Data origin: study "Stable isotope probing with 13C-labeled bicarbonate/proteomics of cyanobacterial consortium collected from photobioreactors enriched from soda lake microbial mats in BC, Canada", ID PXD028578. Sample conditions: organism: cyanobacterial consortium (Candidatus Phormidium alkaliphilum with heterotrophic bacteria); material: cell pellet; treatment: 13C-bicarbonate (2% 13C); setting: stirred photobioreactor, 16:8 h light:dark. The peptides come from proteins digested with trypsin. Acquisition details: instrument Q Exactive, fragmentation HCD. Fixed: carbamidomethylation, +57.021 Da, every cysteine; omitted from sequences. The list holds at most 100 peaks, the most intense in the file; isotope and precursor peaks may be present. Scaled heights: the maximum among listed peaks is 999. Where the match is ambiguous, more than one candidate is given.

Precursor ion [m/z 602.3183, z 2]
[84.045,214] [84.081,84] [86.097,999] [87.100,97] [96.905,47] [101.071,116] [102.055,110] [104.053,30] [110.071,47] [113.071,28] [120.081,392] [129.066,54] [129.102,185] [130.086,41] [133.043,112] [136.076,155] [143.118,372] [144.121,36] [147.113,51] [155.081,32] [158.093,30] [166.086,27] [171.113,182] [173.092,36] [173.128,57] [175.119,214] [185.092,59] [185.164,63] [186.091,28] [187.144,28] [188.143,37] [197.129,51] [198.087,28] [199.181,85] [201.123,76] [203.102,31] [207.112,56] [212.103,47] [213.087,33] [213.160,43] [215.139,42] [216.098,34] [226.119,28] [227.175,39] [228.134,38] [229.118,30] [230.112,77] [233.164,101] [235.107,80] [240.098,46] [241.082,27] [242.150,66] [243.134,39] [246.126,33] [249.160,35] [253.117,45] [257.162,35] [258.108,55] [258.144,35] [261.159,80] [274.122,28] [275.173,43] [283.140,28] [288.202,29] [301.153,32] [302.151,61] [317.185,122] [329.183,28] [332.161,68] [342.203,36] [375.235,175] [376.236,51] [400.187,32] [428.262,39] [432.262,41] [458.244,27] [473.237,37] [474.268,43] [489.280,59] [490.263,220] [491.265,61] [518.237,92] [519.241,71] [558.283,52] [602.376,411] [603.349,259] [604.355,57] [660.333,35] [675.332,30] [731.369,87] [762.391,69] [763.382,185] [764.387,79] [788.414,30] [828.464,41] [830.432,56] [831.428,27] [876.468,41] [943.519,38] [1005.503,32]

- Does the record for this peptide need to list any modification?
  No modification to report.

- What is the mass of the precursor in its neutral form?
  Multiplying (m/z − 1.00728) by 2 gives a neutral mass of 1202.622 Da.

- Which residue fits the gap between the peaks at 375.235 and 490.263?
  Gap 115.028: aspartate (D), residue mass 115.027.

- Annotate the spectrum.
  y1 (175.12) | y2 (288.20) | y3 (375.24) | y4 (490.26) | y6 (675.33) | y7 (788.41) | b2 (201.12) | b3 (258.14) | b4 (329.18) | y1-NH3 (158.09) | y4-NH3 (473.24) | a2 (173.13) | internal GAS-H2O (198.09) | internal GAS (216.10) | internal VGA (228.13) | immonium Q-NH3 (84.05) | immonium L/I (86.10) | immonium Q (101.07) | immonium L/I iso1 (87.10) | y3 iso1 (376.24) | y4 iso1 (491.27)

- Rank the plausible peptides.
  TVGASLGQDSIR - 0.99

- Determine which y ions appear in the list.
  y1, y2, y3, y4, y6 and y7.

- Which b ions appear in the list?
  b2, b3 and b4.